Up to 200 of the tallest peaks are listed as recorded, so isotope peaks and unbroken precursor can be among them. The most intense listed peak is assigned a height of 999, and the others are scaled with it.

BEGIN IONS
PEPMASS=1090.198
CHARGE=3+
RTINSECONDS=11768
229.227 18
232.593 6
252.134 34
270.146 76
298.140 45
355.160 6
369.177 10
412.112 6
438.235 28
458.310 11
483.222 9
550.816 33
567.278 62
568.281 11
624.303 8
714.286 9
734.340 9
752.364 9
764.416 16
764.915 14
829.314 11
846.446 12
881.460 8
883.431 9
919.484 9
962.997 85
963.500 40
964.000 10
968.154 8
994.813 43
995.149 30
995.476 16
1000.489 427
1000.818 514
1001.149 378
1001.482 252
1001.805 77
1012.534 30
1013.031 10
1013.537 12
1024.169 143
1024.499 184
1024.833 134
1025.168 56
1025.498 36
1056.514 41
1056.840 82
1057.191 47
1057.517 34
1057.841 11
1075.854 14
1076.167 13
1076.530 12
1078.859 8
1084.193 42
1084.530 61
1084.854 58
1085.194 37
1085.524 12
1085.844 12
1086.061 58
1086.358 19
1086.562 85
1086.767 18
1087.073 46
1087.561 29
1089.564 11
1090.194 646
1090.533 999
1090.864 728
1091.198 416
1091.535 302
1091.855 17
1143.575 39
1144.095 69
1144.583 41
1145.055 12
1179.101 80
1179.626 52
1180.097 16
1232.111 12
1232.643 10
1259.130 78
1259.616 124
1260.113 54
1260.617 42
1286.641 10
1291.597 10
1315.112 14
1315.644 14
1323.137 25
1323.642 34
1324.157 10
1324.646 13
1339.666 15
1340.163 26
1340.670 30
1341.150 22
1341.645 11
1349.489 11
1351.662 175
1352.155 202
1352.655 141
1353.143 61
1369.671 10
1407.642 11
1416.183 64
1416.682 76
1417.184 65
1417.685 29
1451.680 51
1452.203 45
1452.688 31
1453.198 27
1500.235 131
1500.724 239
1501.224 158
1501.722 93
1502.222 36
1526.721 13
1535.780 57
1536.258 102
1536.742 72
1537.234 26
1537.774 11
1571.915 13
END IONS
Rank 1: TPAPAEGQC(+57.02)ADFVSFYGGLAEASQRAELLGR
Chance of being right: 99%
Formula: C142H218N40O47S
Matched intensity: 79%
Bonds covered: 17 of 30
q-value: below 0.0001
Protein's organism: Mus musculus
Observed mass: 3267.572 Da
Fragment matches: y4 at 458.310, y10 2+ at 550.816, y15 2+ at 764.416, y17 2+ at 919.484, y18 2+ at 962.997, y19 2+ at 1012.534, y20 2+ at 1086.061, y21 2+ at 1143.575, y22 2+ at 1179.101, y23 2+ at 1259.130, y24 2+ at 1323.137, y25 2+ at 1351.662, y26 2+ at 1416.183, y27 2+ at 1451.680, y28 2+ at 1500.235, y28 3+ at 1000.489, y29 3+ at 1024.169, y30 3+ at 1056.514, b3 at 270.146, b5 at 438.235, b6 at 567.278, b7 at 624.303, b8 at 752.364, y26-NH3 2+ at 1407.642, y29-H2O 2+ at 1526.721, b3-H2O at 252.134, b8-H2O at 734.340, prec-H2O 3+ at 1084.193, prec 3+ at 1090.194, int(PAE) at 298.140, int(PAEG) at 355.160, int(APAE) at 369.177, int(PAEGQ) at 483.222, b6 isotope at 568.281, y15 2+ isotope at 764.915, y18 2+ isotope at 963.500, y18 2+ 2nd isotope at 964.000, y28 3+ isotope at 1000.818, y28 3+ 2nd isotope at 1001.149, y28 3+ 3rd isotope at 1001.482, y19 2+ isotope at 1013.031, y19 2+ 2nd isotope at 1013.537, y29 3+ isotope at 1024.499, y29 3+ 2nd isotope at 1024.833, y29 3+ 3rd isotope at 1025.168, y30 3+ isotope at 1056.840, prec-H2O 3+ isotope at 1084.530, y20 2+ isotope at 1086.562, y20 2+ 2nd isotope at 1087.073, prec 3+ isotope at 1090.533, prec 3+ 2nd isotope at 1090.864, prec 3+ 3rd isotope at 1091.198, y24 2+ isotope at 1323.642, y25 2+ isotope at 1352.155, y25 2+ 2nd isotope at 1352.655, y26 2+ isotope at 1416.682, y26 2+ 2nd isotope at 1417.184, y26 2+ 3rd isotope at 1417.685, y28 2+ isotope at 1500.724, y28 2+ 2nd isotope at 1501.224, y28 2+ 3rd isotope at 1501.722

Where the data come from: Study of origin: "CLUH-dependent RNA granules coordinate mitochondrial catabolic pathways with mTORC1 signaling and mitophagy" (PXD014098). Organism of origin: Mus musculus. The sample: material: primary hepatocytes; genotype: liver-specific Cluh knockout. The enzyme used for digestion was trypsin. The measurements used Q Exactive as the mass spectrometer and HCD for fragmentation.